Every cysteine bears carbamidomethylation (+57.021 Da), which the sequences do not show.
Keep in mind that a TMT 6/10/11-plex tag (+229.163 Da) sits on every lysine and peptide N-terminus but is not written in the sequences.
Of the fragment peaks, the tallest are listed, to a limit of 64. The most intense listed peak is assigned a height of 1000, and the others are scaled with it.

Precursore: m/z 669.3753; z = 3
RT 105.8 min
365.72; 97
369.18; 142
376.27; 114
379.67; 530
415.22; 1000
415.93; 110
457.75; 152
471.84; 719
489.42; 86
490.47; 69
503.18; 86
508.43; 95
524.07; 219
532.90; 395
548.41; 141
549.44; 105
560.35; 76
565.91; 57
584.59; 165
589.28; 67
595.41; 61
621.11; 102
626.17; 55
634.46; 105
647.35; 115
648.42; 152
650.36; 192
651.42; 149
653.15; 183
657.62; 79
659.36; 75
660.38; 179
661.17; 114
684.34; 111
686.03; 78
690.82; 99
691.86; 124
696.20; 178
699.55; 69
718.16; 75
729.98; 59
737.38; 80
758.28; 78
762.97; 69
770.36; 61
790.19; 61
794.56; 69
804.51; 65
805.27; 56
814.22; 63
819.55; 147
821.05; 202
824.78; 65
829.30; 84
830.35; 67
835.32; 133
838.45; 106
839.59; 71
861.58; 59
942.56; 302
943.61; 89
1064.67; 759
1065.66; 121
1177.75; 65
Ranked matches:
1. FFPHALPETSPALPPR	very strong
Modified residues: only the fixed ones | Chemical formula: C93[13C]4H145N22[15N]O23 | Error: +2.6 ppm | Bonds covered: 8 of 15 | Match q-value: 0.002 | Protein match: HECT E3 ubiquitin ligase (PAPYR_11101, A0ABQ8U8Q8) | Residues: 2173-2188
Interpreted peaks: [(369.18, "y3"), (379.67, "b4^2"), (415.22, "b5^2"), (471.84, "b6^2"), (532.90, "y10^2"), (589.28, "y11^2"), (650.36, "y6"), (684.34, "y13-H2O^2"), (737.38, "y7"), (758.28, "b4"), (762.97, "b12^2"), (819.55, "b13^2"), (829.30, "b5"), (838.45, "y8"), (839.59, "y8 13C"), (942.56, "b6"), (943.61, "b6 13C"), (1064.67, "y10"), (1065.66, "y10 13C"), (1177.75, "y11")]

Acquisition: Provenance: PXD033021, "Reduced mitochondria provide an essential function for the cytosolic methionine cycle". The sample is from Paratrimastix pyriformis. Conditions of this sample: material: cells; tmt channels: differential centrifugation subcellular fractions (LOPIT). The protease here was trypsin. Instrument = Orbitrap Fusion; fragmentation = CID. Low-resolution MS/MS; allow 0.5 m/z on fragment masses.